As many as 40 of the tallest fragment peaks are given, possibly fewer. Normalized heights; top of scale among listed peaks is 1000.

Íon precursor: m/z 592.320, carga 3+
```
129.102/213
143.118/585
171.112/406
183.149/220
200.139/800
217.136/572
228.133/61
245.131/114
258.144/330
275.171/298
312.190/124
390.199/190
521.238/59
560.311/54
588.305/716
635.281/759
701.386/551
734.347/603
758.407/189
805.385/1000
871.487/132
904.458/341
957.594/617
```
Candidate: VAPITFEIVAVNMDQK (near certain)
Modified residues: none | Calculated mass: 1773.9335 Da | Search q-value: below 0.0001 | Protein match: tRNA-cytidine(32) 2-sulfurtransferase (ttcA, Q88MD2) | Location: 58-73 | Species: Pseudomonas putida | Residues the ladder does not order: V1-A2, P3-E7, Q15-K16
Labelled peaks:
m/z 275.171: y2
m/z 390.199: y3
m/z 521.238: y4
m/z 635.281: y5
m/z 734.347: y6
m/z 805.385: y7
m/z 904.458: y8
m/z 171.112: b2
m/z 758.407: b7
m/z 871.487: b8
m/z 129.102: y1-H2O
m/z 258.144: y2-NH3
m/z 143.118: a2
m/z 312.190: int(PIT)
m/z 588.305: int(PITFE)
m/z 701.386: int(PITFEI)

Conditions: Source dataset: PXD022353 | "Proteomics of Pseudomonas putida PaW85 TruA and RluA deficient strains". Taxon: Pseudomonas putida KT2440. Recorded for this sample: strain: PaW85 (KT2440 isogenic); material: whole cells; genotype: rluA deletion; medium: M9 glucose + casamino acids; time: mid-log phase. Proteins were subjected to digestion with trypsin. The data come from LTQ Orbitrap XL.